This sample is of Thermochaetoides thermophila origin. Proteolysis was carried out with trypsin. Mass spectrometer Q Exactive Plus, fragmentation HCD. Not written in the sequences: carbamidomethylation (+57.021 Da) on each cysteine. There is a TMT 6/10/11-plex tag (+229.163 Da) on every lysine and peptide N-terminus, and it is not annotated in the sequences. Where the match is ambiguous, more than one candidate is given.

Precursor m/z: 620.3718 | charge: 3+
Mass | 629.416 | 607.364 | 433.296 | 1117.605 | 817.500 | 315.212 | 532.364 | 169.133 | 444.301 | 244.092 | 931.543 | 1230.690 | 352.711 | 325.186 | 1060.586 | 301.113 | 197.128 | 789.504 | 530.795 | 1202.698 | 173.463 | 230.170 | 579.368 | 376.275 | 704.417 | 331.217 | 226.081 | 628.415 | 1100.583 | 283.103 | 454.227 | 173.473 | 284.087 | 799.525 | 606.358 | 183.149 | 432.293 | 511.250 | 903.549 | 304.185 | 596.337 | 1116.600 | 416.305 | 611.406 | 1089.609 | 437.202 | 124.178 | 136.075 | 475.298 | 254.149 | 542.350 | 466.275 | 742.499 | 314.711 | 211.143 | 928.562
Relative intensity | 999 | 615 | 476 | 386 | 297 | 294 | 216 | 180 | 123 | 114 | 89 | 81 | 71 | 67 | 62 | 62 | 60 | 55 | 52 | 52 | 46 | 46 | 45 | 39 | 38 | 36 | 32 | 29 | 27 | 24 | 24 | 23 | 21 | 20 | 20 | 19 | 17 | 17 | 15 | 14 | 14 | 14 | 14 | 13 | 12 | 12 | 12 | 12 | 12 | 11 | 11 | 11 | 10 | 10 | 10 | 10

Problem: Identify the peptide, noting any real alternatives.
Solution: TLYPINEGIPVGK, very high, 99%

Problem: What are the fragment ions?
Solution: y1 (376.28), y2 (433.30), y3 (532.36), y4 (629.42), y4^2 (315.21), y5 (742.50), y6 (799.53), y7 (928.56), b1 (331.22), b2 (444.30), b3 (607.36), b4 (704.42), b5 (817.50), b6 (931.54), b7 (1060.59), b8 (1117.61), b9 (1230.69), y4-H2O (611.41), b8-NH3 (1100.58), a2 (416.31), a3 (579.37), a5 (789.50), a6 (903.55), a8 (1089.61), a9 (1202.70), PV-CO internal (169.13), PI-CO internal (183.15), PV internal (197.13), PI internal (211.14), NE-H2O internal (226.08), NE internal (244.09), PVG internal (254.15), NEG-H2O internal (283.10), NEG internal (301.11), PIN internal (325.19), PINE internal (454.23), PINEG internal (511.25), immonium Y (136.08), tag ion (230.17)

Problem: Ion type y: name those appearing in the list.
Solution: y1, y2, y3, y4, y5, y6 and y7.